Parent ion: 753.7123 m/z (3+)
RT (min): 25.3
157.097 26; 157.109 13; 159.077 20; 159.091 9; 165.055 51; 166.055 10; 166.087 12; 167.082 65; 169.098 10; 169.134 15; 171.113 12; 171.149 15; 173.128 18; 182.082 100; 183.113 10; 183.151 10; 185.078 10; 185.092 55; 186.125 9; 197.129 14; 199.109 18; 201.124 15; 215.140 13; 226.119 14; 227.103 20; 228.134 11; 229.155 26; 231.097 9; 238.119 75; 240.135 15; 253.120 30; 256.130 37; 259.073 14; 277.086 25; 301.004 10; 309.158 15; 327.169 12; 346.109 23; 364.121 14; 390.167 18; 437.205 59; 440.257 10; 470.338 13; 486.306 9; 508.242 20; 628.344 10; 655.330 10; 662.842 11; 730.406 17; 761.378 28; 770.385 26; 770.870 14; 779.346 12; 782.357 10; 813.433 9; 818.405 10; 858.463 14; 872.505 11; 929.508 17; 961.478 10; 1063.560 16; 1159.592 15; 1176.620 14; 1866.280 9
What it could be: {"KGTAKSTPEYIM(ox)ESIVAPSAY": 0.90}
Calculated mass: 2258.1141 Da; Bonds covered: 7 of 20; Organism: Nitrospira moscoviensis; Precursor neutral mass: 2258.115 Da
Fragment ions: 169.10 [b2-NH3+], 182.08 [y1+], 186.13 [b2+], 238.12 [APS-H2O internal], 253.12 [y2+], 256.13 [APS internal], 327.17 [APSA internal], 346.11 [M(ox)ES-H2O internal], 364.12 [M(ox)ES internal], 390.17 [PEY internal], 437.21 [y4+], 486.31 [b5+], 508.24 [y5+], 761.38 [b14-H2O++], 818.41 [b15-NH3++], 1176.62 [b11+]

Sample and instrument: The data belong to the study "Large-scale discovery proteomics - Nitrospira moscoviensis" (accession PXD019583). The sample was taken from Nitrospira moscoviensis. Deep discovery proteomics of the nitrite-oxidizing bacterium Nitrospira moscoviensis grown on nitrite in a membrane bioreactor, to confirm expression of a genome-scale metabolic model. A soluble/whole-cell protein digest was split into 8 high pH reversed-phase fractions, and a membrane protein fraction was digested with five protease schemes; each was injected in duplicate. Sample details: strain: M-1; genome: NZ_CP011801.1; material: cells; medium: NOB mineral salts medium with nitrite; setting: membrane bioreactor, steady state; extract: membrane protein fraction (DDM solubilised). Proteins were proteolysed with chymotrypsin. MS instrument: Q Exactive.